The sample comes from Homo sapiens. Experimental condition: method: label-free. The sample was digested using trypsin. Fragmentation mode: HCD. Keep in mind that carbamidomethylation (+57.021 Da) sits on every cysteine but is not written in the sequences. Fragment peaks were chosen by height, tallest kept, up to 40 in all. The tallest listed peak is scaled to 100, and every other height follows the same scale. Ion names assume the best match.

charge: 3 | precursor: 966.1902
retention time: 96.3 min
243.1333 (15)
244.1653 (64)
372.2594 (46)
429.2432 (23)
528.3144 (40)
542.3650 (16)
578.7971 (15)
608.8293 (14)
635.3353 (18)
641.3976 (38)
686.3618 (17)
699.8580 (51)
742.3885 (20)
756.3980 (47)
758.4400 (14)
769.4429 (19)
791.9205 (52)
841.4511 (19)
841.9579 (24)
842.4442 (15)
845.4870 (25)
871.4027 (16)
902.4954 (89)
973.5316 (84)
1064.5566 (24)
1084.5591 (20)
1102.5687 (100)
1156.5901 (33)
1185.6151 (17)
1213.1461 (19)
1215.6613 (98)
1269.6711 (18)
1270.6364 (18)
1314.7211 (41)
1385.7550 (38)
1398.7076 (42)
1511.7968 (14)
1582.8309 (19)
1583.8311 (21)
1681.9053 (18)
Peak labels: 243.1333 [int. EL] | 244.1653 [y2] | 372.2594 [y3] | 429.2432 [b4] | 528.3144 [b5] | 542.3650 [y5] | 578.7971 [b10++] | 635.3353 [b11++] | 641.3976 [b6] | 699.8580 [b12++] | 756.3980 [b13++] | 758.4400 [y7] | 769.4429 [b7] | 791.9205 [b14++] | 841.4511 [b15++] | 841.9579 [b15++ iso1] | 902.4954 [y9] | 973.5316 [y10] | 1064.5566 [y20++] | 1084.5591 [y11-H2O] | 1102.5687 [y11] | 1156.5901 [b10] | 1215.6613 [y12] | 1269.6711 [b11] | 1314.7211 [y13] | 1385.7550 [y14] | 1398.7076 [b12] | 1511.7968 [b13] | 1582.8309 [b14] | 1583.8311 [b14 iso1] | 1681.9053 [b15]
Best match: KSNVVIQEEELELAVLEAGSSEAVKPK (99%)
Mods: none
Molecular formula: C126H214N32O45
Cleavages seen: 17 of 26
Source protein: ATPase family AAA domain-containing protein 5 (ATAD5, Q96QE3)
Location: 368-394
Species: Homo sapiens
Precursor neutral mass: 2895.549 Da
Order not fixed by the main ion series: K1-V4, G19-S20, S21-E22, A23-V24, P26-K27